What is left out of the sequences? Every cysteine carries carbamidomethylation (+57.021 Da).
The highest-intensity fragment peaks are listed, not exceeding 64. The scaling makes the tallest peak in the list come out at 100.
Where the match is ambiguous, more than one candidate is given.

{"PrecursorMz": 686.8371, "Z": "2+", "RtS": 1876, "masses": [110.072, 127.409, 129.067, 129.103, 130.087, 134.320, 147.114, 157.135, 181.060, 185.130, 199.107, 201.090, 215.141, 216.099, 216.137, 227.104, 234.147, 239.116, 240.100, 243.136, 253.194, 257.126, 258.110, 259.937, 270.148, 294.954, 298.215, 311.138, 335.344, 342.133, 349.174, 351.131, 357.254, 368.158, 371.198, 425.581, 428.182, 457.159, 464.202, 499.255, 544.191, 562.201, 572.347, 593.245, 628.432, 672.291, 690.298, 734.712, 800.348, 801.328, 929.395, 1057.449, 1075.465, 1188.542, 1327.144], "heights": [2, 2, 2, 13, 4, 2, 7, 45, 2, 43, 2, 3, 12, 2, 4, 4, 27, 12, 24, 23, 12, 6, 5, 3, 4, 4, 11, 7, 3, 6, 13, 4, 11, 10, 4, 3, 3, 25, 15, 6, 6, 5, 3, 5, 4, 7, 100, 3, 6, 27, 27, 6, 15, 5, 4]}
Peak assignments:
129.103	y1-H2O+
130.087	y1-NH3+
147.114	y1+
157.135	a2+
185.130	b2+
199.107	internal PE-CO
215.141	internal LQ(deam)-CO
216.137	y2-H2O+
227.104	internal PE
234.147	y2+
243.136	internal LQ(deam)
257.126	internal QQ
258.110	internal Q(deam)Q
298.215	b3+
342.133	internal PED
349.174	y3+
371.198	internal LQ(deam)Q
457.159	internal PEDD
464.202	y4+
499.255	internal LQ(deam)QQ
544.191	internal PEDDS
593.245	y5+
672.291	y6-H2O+
690.298	y6+
800.348	y7-H2O+
801.328	y7-NH3+
929.395	y8-NH3+
1057.449	y9-H2O+
1075.465	y9+
1188.542	y10+
Top hit: ALLQ(deam)QQPEDDSK
Match confidence: probable
Also possible: ALLQQ(deam)QPEDDSK - unlikely
Localization is not certain.
Modified residues: deamidation on Q4; Formula: C57H93N15O24; Calculated mass: 1371.6518 Da; Precursor error: +5.7 ppm; Intensity explained: 78%; Backbone bonds with an ion: 8 of 11; Measured neutral mass: 1371.660 Da

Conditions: The sample originates from Homo sapiens. Enzymatic digestion was performed using trypsin. Fragmentation was carried out by HCD.